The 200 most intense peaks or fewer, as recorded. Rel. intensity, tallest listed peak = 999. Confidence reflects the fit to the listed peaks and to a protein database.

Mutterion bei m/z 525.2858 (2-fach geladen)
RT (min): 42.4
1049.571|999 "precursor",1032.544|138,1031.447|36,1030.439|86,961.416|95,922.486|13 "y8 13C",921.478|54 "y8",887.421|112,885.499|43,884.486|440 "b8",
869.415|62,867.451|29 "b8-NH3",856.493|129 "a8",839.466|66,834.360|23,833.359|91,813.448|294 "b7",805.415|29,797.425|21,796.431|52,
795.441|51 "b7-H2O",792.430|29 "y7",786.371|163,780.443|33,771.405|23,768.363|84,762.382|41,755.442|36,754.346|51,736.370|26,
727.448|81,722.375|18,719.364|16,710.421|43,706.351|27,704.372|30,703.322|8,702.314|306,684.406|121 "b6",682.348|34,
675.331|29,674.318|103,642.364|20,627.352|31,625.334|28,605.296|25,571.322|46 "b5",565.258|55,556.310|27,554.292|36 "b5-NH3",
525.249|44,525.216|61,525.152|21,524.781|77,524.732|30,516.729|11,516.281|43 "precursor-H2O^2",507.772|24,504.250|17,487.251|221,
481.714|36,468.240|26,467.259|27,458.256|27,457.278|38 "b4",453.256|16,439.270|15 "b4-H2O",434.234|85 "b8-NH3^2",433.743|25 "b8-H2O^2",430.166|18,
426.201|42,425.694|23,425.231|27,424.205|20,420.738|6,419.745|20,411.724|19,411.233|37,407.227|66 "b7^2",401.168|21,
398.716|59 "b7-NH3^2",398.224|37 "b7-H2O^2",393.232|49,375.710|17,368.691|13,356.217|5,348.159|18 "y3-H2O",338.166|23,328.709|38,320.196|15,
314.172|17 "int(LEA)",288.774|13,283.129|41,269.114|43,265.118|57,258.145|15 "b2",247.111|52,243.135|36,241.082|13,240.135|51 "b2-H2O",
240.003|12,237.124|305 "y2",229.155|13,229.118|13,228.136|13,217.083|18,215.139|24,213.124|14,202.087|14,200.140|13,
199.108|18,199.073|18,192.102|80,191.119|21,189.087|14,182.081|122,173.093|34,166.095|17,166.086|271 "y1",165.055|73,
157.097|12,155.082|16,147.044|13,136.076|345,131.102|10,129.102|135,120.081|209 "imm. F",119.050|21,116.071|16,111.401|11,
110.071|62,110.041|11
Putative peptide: KEKANLEAF
Estimated confidence: secure
Modifications: none
Formula: C47H76N12O15
Monoisotopic mass: 1048.5553 Da
Explained intensity: 43%
Bond coverage: 7 of 8
Source protein: Kinesin-1 heavy chain (KIF5B, P33176)
Residues: 382-390
Species: Homo sapiens
Observed mass: 1048.557 Da

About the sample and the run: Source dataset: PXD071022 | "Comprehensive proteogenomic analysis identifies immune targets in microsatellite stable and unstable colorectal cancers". Sample origin: Homo sapiens. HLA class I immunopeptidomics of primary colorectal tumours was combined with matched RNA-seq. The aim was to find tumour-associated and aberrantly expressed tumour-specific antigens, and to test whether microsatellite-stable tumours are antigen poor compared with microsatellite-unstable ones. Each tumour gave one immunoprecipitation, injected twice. The sample: material: primary tumor tissue (large intestine); clinical group: colorectal adenocarcinoma; extract: HLA class I peptides (W6/32 immunoprecipitation). A protease was not used on the sample before the peptides were measured. Spectrometer: Orbitrap Ascend.